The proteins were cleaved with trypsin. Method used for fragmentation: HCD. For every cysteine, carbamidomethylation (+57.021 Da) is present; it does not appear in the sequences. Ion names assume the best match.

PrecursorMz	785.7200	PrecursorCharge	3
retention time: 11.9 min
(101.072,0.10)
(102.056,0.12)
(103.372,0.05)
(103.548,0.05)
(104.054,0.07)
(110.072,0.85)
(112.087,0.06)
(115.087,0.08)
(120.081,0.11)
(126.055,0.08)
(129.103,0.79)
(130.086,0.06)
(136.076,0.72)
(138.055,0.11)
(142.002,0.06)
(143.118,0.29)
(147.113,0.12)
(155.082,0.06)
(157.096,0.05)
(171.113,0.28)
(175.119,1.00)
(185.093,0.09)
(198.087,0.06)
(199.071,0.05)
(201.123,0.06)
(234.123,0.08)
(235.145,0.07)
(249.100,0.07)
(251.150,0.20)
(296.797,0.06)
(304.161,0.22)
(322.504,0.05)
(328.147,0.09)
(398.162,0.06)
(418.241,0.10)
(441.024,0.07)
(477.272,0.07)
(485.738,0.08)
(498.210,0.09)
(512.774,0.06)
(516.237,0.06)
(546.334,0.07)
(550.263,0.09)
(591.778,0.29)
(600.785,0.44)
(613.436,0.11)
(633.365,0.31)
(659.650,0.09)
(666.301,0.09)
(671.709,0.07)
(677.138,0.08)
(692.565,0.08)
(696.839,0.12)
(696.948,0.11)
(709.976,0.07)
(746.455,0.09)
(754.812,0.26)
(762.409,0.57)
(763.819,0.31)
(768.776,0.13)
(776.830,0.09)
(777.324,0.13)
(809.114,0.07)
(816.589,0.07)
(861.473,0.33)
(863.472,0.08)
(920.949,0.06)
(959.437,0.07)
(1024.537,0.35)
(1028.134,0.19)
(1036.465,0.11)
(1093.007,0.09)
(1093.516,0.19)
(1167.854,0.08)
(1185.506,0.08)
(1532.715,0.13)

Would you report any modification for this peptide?
No, there is none to report.

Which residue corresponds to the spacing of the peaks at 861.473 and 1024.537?
Delta = 163.064; match: tyrosine (Y) (residue mass 163.063).

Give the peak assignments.
102.056 is immonium E, 104.054 is immonium M, 110.072 is immonium H, 112.087 is immonium R-NH3, 136.076 is immonium Y, 143.118 is a2, 171.113 is b2, 175.119 is y1, 251.150 is int IH, 418.241 is y3, 485.738 is b8^2, 512.774 is y8^2, 546.334 is y4, 550.263 is b9^2, 591.778 is b10-H2O^2, 600.785 is b10^2, 633.365 is y5, 666.301 is b11^2, 762.409 is y6, 861.473 is y7, 959.437 is y15-NH3^2, 1024.537 is y8, 1036.465 is y16^2, 1093.007 is y17^2, 1093.516 is y17^2 13C

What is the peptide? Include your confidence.
AVIHYRDDETMYVESKKDR, confident, 99%

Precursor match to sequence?
Computed m/z 785.7181, giving +2.4 ppm error.

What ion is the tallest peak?
The peak at m/z 175.119 is y1: the last residue (R), charge 1+.

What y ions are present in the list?
y1, y3, y4, y5, y6, y7, y8, y16 and y17.

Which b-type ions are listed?
b2, b8, b9, b10 and b11.